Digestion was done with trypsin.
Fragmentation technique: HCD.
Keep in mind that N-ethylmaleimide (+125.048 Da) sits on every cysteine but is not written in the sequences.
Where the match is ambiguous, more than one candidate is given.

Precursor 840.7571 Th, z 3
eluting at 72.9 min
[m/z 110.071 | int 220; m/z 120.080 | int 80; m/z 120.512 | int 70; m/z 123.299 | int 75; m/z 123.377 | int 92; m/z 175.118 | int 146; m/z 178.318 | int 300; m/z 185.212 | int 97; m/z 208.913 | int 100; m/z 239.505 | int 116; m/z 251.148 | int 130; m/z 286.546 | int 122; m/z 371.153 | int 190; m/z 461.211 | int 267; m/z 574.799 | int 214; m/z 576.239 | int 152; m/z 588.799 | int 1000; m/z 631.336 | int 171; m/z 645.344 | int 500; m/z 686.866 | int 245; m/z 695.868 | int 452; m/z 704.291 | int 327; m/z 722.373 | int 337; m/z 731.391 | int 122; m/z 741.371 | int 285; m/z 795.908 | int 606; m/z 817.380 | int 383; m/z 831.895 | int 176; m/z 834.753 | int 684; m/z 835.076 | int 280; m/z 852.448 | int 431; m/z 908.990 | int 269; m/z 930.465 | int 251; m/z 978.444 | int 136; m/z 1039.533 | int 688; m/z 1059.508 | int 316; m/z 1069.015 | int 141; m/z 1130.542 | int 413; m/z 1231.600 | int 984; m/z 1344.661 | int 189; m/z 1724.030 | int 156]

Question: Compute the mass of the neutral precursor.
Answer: 2519.249 Da. Working: subtract the proton mass 1.00728 from the m/z, then multiply by 3.

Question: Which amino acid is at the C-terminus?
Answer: R, that is, arginine.

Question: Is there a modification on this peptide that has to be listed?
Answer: Yes, modified as follows: deamidation on N18.

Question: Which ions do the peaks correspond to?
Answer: 175.12 y1, 461.21 y5, 576.24 y6, 704.29 y7, 817.38 y8, 930.47 y9, 1059.51 y10, 1130.54 y11, 1231.60 y12, 1344.66 y13, 741.37 y14 2+, 1069.02 y20 2+, 1039.53 b9, 588.80 b10 2+, 645.34 b11 2+, 695.87 b12 2+, 731.39 b13 2+, 795.91 b14 2+, 852.45 b15 2+, 908.99 b16 2+, 686.87 b12-H2O 2+, 722.37 b13-H2O 2+, 834.75 precursor-H2O 3+, 835.08 precursor-NH3 3+, 110.07 immonium H

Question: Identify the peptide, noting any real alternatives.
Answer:
* NRIPAWTAEHLTAELLQN[+0.9840]GGGDR [secure, 98%]